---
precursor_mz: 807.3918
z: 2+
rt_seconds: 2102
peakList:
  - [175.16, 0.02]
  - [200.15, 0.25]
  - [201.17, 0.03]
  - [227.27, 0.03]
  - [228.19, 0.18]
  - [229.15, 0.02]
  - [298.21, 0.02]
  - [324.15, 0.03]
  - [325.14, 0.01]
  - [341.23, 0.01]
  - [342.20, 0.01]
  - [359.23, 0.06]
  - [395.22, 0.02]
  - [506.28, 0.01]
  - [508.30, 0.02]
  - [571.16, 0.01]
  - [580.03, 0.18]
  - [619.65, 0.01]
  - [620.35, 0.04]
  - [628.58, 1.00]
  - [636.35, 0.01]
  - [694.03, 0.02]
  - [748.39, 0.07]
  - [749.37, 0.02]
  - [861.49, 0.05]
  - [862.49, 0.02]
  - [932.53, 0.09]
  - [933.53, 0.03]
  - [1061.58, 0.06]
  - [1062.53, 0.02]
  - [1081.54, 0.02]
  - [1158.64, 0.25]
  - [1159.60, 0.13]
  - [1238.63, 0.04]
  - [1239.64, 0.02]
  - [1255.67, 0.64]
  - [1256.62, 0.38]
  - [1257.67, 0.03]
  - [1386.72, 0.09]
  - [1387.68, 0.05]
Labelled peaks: 175.16 y1, 506.28 y4, 620.35 y5, 748.39 y6, 861.49 y7, 932.53 y8, 1061.58 y9, 1158.64 y10, 580.03 y10 2+, 1255.67 y11, 628.58 y11 2+, 1386.72 y12, 228.19 b2, 359.23 b3, 1238.63 y11-NH3, 341.23 b3-H2O, 200.15 a2, 749.37 y6 isotope, 862.49 y7 isotope, 933.53 y8 isotope, 1062.53 y9 isotope, 1159.60 y10 isotope, 1239.64 y11-NH3 isotope, 1256.62 y11 isotope, 1387.68 y12 isotope
Shortlist:
1. NIMPPEAIQNAMER	firm, 99%
Molecular formula: C67H112N20O22S2
Error: -0.7 ppm
Bond coverage: 10 of 13

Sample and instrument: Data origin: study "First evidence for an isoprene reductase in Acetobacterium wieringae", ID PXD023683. Sample details: organism: enrichment culture (Acetobacterium wieringae and Comamonas sp.); material: cells; medium: H2/bicarbonate minimal medium; treatment: no isoprene; time: 10 days. Peptides were produced with trypsin as the protease. Acquired on Orbitrap Fusion Lumos with HCD. MS2 resolution: low (0.5 m/z tolerance).